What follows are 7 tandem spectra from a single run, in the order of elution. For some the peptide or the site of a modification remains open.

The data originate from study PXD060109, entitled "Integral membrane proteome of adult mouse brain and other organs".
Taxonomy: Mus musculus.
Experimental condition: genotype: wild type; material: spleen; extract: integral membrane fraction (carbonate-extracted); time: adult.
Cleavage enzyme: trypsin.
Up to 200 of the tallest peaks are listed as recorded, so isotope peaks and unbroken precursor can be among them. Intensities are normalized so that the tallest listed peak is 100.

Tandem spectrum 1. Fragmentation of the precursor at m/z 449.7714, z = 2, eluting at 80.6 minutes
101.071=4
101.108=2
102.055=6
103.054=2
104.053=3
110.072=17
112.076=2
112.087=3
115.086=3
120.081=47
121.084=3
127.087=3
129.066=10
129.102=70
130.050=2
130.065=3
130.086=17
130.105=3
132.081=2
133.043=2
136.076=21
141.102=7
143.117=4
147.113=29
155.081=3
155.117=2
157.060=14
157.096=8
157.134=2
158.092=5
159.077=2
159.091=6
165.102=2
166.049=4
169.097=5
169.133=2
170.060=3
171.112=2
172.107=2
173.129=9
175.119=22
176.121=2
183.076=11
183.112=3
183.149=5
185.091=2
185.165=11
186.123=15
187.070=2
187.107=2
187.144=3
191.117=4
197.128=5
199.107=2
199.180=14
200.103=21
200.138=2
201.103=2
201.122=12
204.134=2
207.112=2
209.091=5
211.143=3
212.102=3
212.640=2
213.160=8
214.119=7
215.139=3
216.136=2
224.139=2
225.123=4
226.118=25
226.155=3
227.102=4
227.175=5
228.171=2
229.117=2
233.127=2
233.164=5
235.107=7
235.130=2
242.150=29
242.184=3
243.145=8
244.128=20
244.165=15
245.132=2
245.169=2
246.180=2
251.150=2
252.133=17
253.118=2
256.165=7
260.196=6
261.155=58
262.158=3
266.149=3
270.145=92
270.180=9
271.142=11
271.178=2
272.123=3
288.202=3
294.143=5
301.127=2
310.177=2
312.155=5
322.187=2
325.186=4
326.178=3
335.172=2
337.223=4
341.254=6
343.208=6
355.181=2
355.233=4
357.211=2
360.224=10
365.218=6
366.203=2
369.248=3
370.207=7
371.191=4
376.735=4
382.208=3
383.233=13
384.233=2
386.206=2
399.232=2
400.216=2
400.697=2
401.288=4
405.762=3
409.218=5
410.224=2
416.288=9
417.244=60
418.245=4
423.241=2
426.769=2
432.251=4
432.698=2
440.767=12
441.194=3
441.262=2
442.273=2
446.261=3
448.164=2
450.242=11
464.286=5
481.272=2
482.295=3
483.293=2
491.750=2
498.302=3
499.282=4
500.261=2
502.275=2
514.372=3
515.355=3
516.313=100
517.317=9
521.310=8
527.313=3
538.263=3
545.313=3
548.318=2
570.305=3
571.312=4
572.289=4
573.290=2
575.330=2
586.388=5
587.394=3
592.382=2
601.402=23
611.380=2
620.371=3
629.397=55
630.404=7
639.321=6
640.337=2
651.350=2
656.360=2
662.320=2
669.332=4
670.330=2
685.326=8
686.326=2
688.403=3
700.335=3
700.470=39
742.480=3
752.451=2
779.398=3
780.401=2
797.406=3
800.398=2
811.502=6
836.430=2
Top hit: (+27.99)-QLIVGVNK (strong)
Fragment assignments:
mz,ion
101.07,Imm-Q
101.11,Imm-K
129.07,a1
129.10,y1-H2O
130.09,y1-NH3
147.11,y1
157.06,b1
157.10,int. VG
185.17,int. IV-CO
186.12,int. VN-CO
199.18,int. LI-CO
213.16,int. IV
214.12,int. VN
227.18,int. LI
242.15,a2
243.15,y2-H2O
244.13,y2-NH3
245.13,y2-NH3 13C
252.13,b2-H2O
253.12,b2-NH3
256.17,int. VGV
261.16,y2
262.16,y2 13C
270.15,b2
270.18,int. IVG
271.14,int. GVN
355.23,a3
360.22,y3
365.22,b3-H2O
366.20,b3-NH3
369.25,int. IVGV
370.21,int. VGVN
399.23,y4-H2O
400.22,y4-NH3
417.24,y4
418.25,y4 13C
440.77,prec-H2O(2+)
441.26,prec-NH3(2+)
464.29,b4-H2O
482.30,b4
499.28,y5-NH3
516.31,y5
517.32,y5 13C
521.31,b5-H2O
620.37,b6-H2O
629.40,y6
630.40,y6 13C
742.48,y7

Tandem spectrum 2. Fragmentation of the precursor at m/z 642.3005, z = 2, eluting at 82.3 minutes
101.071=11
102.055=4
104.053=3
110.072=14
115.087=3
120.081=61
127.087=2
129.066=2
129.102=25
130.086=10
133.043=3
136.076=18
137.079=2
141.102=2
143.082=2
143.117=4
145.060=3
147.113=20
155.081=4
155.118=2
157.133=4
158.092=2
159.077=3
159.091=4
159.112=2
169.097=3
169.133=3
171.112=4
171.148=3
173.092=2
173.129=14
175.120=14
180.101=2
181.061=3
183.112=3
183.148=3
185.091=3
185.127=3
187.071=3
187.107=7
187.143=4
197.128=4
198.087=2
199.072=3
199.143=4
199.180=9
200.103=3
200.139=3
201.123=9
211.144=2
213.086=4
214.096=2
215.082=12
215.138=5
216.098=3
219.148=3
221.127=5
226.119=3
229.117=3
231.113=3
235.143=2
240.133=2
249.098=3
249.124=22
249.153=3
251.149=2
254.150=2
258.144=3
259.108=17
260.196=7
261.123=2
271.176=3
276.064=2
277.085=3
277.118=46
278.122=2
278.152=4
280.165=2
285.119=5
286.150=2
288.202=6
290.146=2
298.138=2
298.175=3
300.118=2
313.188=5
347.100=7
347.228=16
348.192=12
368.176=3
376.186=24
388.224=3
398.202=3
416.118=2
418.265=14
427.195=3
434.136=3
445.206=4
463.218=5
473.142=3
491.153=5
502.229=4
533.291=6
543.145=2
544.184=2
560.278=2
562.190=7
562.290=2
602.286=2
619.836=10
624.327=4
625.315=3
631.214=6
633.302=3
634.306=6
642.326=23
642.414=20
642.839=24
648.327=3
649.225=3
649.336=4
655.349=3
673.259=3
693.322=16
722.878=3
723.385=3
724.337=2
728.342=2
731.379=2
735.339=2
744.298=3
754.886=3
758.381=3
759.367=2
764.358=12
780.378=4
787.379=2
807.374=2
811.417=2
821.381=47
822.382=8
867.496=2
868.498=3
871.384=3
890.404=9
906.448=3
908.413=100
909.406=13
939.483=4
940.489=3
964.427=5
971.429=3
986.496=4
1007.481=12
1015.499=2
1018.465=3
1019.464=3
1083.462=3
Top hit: (+27.99)-TFVSGAC(+57.02)DASIK (strong)
Fragment assignments:
mz,ion
101.07,int. GA-CO
102.06,a1
120.08,Imm-F
129.07,int. GA
129.10,y1-H2O
130.09,y1-NH3
133.04,Imm-C(cam)
145.06,int. SG
147.11,y1
159.08,int. AS
159.11,int. VS-CO
169.10,int. VS-H2O
173.13,int. SI-CO
183.11,int. SI-H2O
187.07,int. DA
187.11,int. VS
198.09,int. SGA-H2O
201.12,int. SI
216.10,int. SGA
249.12,a2
259.11,b2-H2O
260.20,y2
276.06,int. C(+57.02)D
277.12,b2
278.12,b2 13C
347.10,int. AC(+57.02)D
347.23,y3
348.19,a3
376.19,b3
418.27,y4
434.14,int. C(+57.02)DAS
445.21,b4-H2O
463.22,b4
502.23,b5-H2O
533.29,y5
693.32,y6
764.36,y7
821.38,y8
822.38,y8 13C
890.40,y9-H2O
908.41,y9
1007.48,y10

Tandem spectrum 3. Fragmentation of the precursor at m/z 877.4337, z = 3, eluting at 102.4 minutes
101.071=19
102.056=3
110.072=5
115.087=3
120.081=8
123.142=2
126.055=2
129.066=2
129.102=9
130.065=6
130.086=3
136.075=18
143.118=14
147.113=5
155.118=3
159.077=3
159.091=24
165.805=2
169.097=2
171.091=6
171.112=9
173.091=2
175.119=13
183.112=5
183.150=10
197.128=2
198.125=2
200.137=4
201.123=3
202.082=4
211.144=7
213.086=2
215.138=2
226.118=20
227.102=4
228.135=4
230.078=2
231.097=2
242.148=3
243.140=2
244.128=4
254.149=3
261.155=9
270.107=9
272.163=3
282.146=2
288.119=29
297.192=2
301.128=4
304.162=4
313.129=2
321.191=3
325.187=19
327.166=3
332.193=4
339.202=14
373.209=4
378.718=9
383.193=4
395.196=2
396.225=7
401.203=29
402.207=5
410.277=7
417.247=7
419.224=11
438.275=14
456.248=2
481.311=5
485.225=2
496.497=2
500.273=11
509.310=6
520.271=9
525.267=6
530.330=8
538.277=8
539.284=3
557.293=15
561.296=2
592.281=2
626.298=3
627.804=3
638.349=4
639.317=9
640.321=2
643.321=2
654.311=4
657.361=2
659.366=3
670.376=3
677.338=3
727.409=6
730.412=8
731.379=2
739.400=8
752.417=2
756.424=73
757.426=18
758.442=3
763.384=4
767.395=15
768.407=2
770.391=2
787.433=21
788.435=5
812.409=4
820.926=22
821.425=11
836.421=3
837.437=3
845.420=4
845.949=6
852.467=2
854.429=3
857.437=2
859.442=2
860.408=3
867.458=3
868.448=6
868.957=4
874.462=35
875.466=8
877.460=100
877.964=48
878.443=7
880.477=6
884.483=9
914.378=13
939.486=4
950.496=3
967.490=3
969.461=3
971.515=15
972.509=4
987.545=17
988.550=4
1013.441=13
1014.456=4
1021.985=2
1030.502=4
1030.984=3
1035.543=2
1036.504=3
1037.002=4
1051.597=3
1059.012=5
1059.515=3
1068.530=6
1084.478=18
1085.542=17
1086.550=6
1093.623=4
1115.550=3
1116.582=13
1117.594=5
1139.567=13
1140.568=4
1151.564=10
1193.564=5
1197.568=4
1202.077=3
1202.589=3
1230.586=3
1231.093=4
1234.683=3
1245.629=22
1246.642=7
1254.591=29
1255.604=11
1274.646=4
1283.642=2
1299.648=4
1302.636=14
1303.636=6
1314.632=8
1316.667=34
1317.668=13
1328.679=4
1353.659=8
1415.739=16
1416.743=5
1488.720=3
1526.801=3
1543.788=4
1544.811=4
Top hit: unassigned

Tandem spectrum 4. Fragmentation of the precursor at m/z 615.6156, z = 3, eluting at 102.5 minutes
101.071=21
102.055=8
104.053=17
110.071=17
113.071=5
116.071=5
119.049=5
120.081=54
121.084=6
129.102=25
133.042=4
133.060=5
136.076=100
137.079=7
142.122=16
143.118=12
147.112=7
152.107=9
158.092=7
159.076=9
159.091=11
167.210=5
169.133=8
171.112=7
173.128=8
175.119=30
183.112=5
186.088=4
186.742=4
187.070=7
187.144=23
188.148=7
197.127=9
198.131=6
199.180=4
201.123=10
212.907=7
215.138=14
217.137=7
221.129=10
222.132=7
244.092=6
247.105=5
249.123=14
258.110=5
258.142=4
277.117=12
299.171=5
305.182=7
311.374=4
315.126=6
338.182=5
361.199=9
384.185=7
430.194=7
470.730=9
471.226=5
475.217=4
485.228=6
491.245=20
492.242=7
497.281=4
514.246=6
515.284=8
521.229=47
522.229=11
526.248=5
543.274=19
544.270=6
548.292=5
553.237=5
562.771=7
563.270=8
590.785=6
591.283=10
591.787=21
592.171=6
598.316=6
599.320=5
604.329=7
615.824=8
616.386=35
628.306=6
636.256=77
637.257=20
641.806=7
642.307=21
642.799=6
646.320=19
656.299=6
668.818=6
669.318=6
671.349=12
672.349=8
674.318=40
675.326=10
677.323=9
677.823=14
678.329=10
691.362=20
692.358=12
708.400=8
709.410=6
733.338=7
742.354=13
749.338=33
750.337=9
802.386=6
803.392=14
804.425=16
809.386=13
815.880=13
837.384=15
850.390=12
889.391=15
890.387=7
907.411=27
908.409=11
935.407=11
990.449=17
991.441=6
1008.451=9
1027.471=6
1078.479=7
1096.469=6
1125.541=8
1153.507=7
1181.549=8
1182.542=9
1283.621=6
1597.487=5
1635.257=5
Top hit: KGT(+27.99)DIMYTGTLDC(+57.02)WR (moderate); or (+27.99)-KGTDIMYTGTLDC(+57.02)WR (very weak)
The doubt is over which residue is modified.
Fragment assignments (best match):
mz,ion
104.05,Imm-M
133.04,Imm-C(cam)
136.08,Imm-Y
137.08,Imm-Y 13C
158.09,y1-NH3
159.09,Imm-W
175.12,y1
361.20,y2
430.19,b4
515.28,a5
521.23,y3
522.23,y3 13C
526.25,b5-NH3
543.27,b5
636.26,y4
637.26,y4 13C
646.32,a6
656.30,b6-H2O
674.32,b6
675.33,b6 13C
749.34,y5
750.34,y5 13C
809.39,a7
837.38,b7
850.39,y6
889.39,y7-H2O
890.39,y7-H2O 13C
907.41,y7
908.41,y7 13C
990.45,y8-H2O
1008.45,y8
1078.48,b10-H2O
1153.51,y9-H2O

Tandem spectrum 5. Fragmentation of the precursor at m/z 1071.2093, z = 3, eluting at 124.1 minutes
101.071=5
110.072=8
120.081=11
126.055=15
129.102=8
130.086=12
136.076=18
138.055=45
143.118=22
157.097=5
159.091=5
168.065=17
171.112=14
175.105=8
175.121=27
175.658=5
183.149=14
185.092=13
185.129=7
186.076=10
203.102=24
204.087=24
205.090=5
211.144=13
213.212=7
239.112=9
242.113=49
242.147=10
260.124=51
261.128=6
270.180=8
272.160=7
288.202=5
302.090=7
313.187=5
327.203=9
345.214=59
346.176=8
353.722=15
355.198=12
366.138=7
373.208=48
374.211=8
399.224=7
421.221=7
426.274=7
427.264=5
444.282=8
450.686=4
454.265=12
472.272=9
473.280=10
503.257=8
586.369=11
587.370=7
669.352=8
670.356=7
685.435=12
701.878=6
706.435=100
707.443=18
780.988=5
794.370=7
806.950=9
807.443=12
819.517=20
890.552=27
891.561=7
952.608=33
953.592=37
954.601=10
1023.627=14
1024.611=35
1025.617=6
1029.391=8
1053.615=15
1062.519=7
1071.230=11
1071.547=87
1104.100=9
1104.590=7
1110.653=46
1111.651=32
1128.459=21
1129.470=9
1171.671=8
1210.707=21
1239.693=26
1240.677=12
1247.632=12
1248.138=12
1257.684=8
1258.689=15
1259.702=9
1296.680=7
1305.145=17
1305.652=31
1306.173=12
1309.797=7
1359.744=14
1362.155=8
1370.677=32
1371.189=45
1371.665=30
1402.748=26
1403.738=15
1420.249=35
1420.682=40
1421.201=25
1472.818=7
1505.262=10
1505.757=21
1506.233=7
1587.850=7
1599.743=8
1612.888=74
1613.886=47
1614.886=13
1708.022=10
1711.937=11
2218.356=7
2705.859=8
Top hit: TTGIVMDS(+27.99)GDGVTHTVPIYEGYALPHAILR (moderate)
Fragment assignments:
mz,ion
110.07,Imm-H
129.10,int. GV-CO
136.08,Imm-Y
143.12,int. GI-CO
157.10,int. GV
171.11,int. GI
175.11,a2
175.12,y1
183.15,int. PI-CO
185.09,b2-H2O
185.13,int. AL
203.10,b2
211.14,int. PI
239.11,int. TH
242.11,b3-H2O
260.12,b3
261.13,b3 13C
270.18,int. GIV
272.16,int. TGI
288.20,y2
345.21,y6-NH3(2+)
353.72,y6(2+)
355.20,b4-H2O
373.21,b4
374.21,b4 13C
444.28,a5
454.27,b5-H2O
472.27,b5
701.88,y12(2+)
706.44,y6
707.44,y6 13C
806.95,y14(2+)
819.52,y7
890.55,y8
891.56,y8 13C
1053.62,y9
1104.10,y20(2+)
1110.65,y10
1111.65,y10 13C
1239.69,y11
1247.63,y23(2+)
1248.14,y23(2+) 13C
1305.15,y24(2+)
1305.65,y24(2+) 13C
1362.16,y25-NH3(2+)
1370.68,y25(2+)
1371.19,y25(2+) 13C
1402.75,y12
1505.26,y28(2+)
1505.76,y28(2+) 13C
1599.74,b16
1612.89,y14
1613.89,y14 13C
1614.89,y14 13C2
1711.94,y15

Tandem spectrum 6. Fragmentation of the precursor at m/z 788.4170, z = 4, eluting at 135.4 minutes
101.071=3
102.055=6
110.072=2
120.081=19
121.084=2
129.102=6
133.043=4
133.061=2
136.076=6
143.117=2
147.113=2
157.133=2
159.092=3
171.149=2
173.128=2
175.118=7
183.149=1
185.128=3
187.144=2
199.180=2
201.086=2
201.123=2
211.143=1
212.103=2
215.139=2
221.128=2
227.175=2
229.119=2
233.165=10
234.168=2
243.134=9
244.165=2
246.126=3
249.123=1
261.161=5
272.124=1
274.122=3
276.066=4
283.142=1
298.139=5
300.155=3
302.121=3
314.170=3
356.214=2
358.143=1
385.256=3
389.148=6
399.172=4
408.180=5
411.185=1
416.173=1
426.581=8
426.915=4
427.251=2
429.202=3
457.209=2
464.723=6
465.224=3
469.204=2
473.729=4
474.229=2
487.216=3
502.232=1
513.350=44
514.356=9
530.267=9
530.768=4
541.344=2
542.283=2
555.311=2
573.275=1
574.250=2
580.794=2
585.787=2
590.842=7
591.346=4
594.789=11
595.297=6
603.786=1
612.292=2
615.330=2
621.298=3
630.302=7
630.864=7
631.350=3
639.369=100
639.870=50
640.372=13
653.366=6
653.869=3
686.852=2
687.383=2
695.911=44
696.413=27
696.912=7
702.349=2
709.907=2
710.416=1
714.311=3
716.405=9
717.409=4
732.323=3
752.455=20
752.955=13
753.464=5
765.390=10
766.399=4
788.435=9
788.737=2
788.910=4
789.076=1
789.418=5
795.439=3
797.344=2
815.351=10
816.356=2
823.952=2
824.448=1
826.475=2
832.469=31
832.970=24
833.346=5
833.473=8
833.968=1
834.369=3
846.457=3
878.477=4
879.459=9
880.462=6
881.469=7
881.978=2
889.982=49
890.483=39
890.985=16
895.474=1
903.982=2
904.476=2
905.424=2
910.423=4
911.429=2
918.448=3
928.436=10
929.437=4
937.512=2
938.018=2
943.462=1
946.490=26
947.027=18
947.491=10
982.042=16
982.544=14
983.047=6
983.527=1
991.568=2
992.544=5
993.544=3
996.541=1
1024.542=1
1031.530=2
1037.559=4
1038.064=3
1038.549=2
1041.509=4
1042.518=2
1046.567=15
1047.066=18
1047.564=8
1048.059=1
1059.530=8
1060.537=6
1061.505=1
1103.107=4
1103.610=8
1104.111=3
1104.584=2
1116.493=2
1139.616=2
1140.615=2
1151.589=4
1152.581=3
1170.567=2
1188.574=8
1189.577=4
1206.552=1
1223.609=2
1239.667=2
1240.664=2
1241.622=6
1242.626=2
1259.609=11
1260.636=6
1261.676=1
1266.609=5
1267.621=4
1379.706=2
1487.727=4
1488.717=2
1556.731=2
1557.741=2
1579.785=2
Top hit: KDGS(+27.99)ASGTTLLEALDC(+57.02)ILPPTRPTDKPLR (moderate)
Fragment assignments:
mz,ion
102.06,Imm-E
133.04,Imm-C(cam)
157.13,int. AL-CO
175.12,y1
183.15,int. LP-CO
185.13,int. AL
187.14,int. TL-CO
199.18,int. LL-CO
201.09,int. EA
201.12,int. LD-CO
211.14,int. LP
215.14,int. TL
227.18,int. LL
229.12,int. LD
243.13,int. LE
246.13,int. C(+57.02)I-CO
274.12,int. C(+57.02)I
276.07,int. DC(+57.02)
283.14,b3-H2O
300.16,int. ALD
314.17,int. LEA
356.21,y6-H2O(2+)
358.14,b8-NH3(2+)
385.26,y3
389.15,int. LDC(+57.02)
408.18,b9-H2O(2+)
416.17,b4
426.58,y11(3+)
426.92,y11(3+) 13C
427.25,y11(3+) 13C2
464.72,b10-H2O(2+)
465.22,b10-H2O(2+) 13C
469.20,b5-H2O
473.73,b10(2+)
474.23,b10(2+) 13C
487.22,b5
502.23,int. LDC(+57.02)I
513.35,y4
514.36,y4 13C
530.27,b11(2+)
530.77,b11(2+) 13C
555.31,y14(3+)
574.25,b6
585.79,b12-H2O(2+)
590.84,y10(2+)
591.35,y10(2+) 13C
594.79,b12(2+)
621.30,b13-H2O(2+)
630.30,b13(2+)
631.35,y16(3+)
639.37,y11(2+)
639.87,y11(2+) 13C
640.37,y11(2+) 13C2
686.85,b14(2+)
695.91,y12(2+)
696.41,y12(2+) 13C
696.91,y12(2+) 13C2
714.31,b8-H2O
732.32,b8
752.46,y13(2+)
752.96,y13(2+) 13C
753.46,y13(2+) 13C2
815.35,b9-H2O
816.36,b9-H2O 13C
823.95,y14-NH3(2+)
824.45,y14-NH3(2+) 13C
826.48,y7
832.47,y14(2+)
832.97,y14(2+) 13C
833.47,y14(2+) 13C2
833.97,y14(2+) 13C3
881.47,y15-NH3(2+)
881.98,y15-NH3(2+) 13C
889.98,y15(2+)
890.48,y15(2+) 13C
890.99,y15(2+) 13C2
928.44,b10-H2O
929.44,b10-H2O 13C
937.51,y16-H2O(2+)
938.02,y16-H2O(2+) 13C
982.04,y17(2+)
982.54,y17(2+) 13C
983.05,y17(2+) 13C2
1031.53,a11
1037.56,y18-H2O(2+)
1038.06,y18-H2O(2+) 13C
1041.51,b11-H2O
1042.52,b11-H2O 13C
1046.57,y18(2+)
1047.07,y18(2+) 13C
1047.56,y18(2+) 13C2
1048.06,y18(2+) 13C3
1059.53,b11
1060.54,b11 13C
1103.11,y19(2+)
1103.61,y19(2+) 13C
1104.11,y19(2+) 13C2
1170.57,b12-H2O
1188.57,b12
1189.58,b12 13C
1259.61,b13
1487.73,b15

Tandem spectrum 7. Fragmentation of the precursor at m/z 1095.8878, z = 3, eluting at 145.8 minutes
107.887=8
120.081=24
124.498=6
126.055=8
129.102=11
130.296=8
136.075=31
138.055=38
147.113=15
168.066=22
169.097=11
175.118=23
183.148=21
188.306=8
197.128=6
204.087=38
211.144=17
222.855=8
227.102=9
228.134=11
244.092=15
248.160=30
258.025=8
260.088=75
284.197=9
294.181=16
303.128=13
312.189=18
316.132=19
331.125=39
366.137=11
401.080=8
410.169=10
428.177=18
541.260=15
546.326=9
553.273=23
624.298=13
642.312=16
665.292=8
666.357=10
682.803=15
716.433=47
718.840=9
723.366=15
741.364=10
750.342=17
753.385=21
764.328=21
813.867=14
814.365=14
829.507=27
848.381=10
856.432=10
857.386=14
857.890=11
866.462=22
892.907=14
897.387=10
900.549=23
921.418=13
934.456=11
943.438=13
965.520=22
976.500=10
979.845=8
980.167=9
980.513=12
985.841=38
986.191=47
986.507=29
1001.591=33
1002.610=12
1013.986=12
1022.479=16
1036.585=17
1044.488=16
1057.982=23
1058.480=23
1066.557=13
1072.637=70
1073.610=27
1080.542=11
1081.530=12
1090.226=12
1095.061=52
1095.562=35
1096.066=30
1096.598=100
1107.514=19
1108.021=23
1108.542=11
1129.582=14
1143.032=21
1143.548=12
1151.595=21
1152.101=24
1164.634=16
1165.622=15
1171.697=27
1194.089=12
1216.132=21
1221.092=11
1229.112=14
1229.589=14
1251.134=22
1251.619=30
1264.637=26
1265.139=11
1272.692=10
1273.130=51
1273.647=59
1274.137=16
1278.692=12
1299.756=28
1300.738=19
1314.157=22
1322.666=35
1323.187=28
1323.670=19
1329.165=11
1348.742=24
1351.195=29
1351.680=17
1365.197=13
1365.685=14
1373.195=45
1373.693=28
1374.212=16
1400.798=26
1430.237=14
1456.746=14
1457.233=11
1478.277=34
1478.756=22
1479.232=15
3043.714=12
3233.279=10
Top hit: unknown